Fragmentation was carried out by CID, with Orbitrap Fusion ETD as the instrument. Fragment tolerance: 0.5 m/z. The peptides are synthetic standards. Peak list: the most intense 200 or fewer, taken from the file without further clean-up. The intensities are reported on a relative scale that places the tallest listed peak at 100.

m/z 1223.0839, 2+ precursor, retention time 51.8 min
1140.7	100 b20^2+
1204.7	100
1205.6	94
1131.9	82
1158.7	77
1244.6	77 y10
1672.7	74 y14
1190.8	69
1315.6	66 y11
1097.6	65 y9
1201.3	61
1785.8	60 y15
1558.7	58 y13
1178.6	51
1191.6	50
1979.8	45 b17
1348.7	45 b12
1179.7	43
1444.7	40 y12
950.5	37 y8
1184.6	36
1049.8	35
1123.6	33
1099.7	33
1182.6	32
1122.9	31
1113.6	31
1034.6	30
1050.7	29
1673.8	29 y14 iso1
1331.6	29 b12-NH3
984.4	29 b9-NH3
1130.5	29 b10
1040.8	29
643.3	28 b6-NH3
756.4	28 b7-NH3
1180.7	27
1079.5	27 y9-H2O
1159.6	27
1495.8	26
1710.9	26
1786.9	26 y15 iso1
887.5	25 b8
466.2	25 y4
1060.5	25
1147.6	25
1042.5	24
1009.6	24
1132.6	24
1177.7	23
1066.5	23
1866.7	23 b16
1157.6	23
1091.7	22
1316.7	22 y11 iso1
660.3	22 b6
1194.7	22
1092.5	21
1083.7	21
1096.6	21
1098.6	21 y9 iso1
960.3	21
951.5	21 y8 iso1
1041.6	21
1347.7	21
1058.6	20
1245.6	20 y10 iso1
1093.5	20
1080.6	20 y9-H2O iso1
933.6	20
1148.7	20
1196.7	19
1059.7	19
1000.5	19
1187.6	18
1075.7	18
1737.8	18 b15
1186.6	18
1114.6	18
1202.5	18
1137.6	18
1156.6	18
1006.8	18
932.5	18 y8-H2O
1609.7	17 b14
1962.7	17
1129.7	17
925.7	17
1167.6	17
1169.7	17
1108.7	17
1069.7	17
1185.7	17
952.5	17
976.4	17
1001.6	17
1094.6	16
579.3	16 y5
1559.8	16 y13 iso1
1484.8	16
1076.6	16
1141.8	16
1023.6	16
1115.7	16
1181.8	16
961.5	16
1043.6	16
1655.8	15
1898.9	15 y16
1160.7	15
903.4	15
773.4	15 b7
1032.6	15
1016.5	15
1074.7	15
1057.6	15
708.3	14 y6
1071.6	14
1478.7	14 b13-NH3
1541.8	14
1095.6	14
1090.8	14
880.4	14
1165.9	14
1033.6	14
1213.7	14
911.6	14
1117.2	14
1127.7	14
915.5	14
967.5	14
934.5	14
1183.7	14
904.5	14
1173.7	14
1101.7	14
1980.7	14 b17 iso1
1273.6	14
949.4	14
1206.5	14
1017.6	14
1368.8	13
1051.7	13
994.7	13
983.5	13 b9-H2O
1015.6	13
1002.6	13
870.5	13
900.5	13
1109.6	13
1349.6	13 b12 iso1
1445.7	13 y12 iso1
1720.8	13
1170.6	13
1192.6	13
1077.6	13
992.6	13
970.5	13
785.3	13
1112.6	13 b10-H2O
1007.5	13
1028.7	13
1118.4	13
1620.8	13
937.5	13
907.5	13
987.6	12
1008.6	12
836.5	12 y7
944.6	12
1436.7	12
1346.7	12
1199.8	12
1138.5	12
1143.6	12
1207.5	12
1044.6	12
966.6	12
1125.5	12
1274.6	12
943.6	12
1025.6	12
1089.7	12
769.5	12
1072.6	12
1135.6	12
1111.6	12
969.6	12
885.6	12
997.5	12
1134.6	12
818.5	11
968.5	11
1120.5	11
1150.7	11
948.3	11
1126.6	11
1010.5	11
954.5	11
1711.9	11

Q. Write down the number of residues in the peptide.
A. It has 21 residues.

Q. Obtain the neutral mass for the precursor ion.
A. 2444.153 Da, where the mass equals 2 times (m/z − 1.00728).

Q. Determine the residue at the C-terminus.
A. It is phenylalanine (F).

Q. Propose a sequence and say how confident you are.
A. MMVANILNNEAFM[Oxidation]NQEITKAF 99%

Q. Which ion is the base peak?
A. The signal at m/z 1140.7 is annotated b20^2+: the first 20 residues (MMVANILNNEAFMNQEITKA), charge 2+.